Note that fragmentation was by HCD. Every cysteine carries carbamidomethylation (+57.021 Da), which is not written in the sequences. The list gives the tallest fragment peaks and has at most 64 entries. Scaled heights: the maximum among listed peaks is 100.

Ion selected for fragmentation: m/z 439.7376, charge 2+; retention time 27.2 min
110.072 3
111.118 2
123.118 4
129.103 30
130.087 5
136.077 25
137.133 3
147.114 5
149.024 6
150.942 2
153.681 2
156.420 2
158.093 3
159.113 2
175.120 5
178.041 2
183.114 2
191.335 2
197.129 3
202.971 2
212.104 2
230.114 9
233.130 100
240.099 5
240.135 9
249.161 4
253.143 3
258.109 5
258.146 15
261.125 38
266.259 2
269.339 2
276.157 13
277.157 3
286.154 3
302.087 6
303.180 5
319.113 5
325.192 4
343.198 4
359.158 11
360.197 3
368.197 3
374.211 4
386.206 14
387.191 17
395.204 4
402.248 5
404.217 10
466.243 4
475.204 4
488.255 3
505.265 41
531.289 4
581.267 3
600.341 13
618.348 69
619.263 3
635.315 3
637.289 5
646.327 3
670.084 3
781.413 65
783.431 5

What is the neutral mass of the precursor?
Multiplying (m/z − 1.00728) by 2 gives a neutral mass of 877.461 Da.

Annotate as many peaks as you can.
147.114  y1
276.157  y2
404.217  y3
505.265  y4
618.348  y5
781.413  y6
261.125  b2
374.211  b3
129.103  y1-18
130.087  y1-17
258.146  y2-18
386.206  y3-18
387.191  y3-17
600.341  y5-18
233.130  a2
212.104  internal TQ-18
230.114  internal TQ
240.099  internal QE-18
249.161  internal YL-28
258.109  internal QE
277.157  internal YL
325.192  internal LTQ-18
343.198  internal LTQ
359.158  internal TQE
136.077  imm. Y

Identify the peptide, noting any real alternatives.
PYLTQEK, almost certain

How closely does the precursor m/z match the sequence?
The computed m/z is 439.7345; the error is therefore +7.0 ppm.